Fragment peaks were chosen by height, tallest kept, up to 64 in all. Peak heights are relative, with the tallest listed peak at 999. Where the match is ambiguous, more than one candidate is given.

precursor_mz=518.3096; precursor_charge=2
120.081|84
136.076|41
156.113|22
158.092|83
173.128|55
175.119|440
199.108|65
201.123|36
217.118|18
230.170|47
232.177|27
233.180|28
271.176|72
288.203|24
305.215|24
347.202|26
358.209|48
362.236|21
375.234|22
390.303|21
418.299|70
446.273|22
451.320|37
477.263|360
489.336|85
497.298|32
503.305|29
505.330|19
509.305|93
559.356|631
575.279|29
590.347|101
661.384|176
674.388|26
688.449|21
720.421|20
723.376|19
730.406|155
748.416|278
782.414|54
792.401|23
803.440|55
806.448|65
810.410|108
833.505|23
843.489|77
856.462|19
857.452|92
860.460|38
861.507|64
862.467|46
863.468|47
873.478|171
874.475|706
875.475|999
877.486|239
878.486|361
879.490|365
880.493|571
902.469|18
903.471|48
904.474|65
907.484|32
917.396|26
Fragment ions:
158.092 → y1-NH3
175.119 → y1
271.176 → y2-NH3
288.203 → y2
305.215 → cleaved tag
358.209 → y3-NH3
362.236 → b1
375.234 → y3
446.273 → y4
477.263 → b2
509.305 → prec-H2O²⁺
559.356 → y5
590.347 → b3
661.384 → b4
674.388 → y6
720.421 → a5
730.406 → b5-H2O
748.416 → b5
833.505 → a6
843.489 → b6-H2O
861.507 → b6
Plausible peptides:
* (tmtpro)-GDLASIR (99%)
Modifications: a TMTpro tag on the N-terminus
Calculated monoisotopic mass: 1034.6045 Da
Mass error: +0.1 ppm
Intensity explained: 36%
Cleavages seen: 6 of 6
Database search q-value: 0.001
From protein: Fatty acid synthase (Fasn, P19096)
Taxon: Mus musculus
Precursor neutral mass: 1034.605 Da
Order taken from the database: none

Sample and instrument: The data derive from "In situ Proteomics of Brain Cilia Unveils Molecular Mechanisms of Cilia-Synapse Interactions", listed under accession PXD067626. The sample was obtained from Mus musculus. The sample: extract: streptavidin-enriched biotinylated proteins; fraction: fraction 4. Enzymatic digestion was performed using trypsin. Which fragmentation method? HCD.